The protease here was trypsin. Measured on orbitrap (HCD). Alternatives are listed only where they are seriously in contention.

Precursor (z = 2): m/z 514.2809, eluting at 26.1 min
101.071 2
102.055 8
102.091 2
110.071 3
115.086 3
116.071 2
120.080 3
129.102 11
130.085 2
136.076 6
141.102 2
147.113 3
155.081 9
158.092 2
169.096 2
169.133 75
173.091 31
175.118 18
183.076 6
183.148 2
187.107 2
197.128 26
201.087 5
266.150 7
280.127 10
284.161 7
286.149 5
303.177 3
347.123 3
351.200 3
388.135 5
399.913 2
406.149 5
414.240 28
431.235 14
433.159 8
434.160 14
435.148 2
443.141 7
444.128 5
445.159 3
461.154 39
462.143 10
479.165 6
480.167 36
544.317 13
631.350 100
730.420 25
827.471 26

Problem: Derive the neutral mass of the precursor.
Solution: It is 1026.547 Da, since (m/z − 1.00728) × 2 gives that value.

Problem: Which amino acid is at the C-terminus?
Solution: Arginine, symbol R.

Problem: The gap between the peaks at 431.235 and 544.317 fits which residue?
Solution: The peaks are 113.082 apart, matching leucine or isoleucine (L/I) with residue mass 113.084.

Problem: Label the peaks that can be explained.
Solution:
101.071 Q immonium
102.055 a1
141.102 internal-AP-CO
158.092 y1-NH3
169.096 internal-AP
169.133 internal-PV-CO
173.091 a2
175.118 y1
183.076 b2-H2O
187.107 internal-VS
197.128 internal-PV
201.087 b2
266.150 internal-PVS-H2O
280.127 b3-H2O
284.161 internal-PVS
286.149 y2-NH3
303.177 y2
414.240 y7++
431.235 y3
544.317 y4
631.350 y5
730.420 y6
827.471 y7

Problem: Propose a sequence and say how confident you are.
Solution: EAPVSLQQR
Confidence: 0.99